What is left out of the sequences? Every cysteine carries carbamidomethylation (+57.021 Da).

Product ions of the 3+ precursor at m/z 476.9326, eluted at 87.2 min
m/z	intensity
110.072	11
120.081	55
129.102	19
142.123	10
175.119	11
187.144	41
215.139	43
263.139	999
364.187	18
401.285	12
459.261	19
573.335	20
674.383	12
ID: QLQNISLAAASGGAK
Reliability: 0.60
Precursor neutral mass: 1427.776 Da
Explained peaks:
129.102: y1-H2O

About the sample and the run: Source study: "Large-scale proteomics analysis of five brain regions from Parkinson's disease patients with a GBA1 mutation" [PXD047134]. The analysed material came from Homo sapiens. The sample: material: brain tissue; clinical group: idiopathic Parkinson's disease. Proteolytic enzyme: trypsin. Fragment spectra were generated by HCD and measured on Q Exactive HF.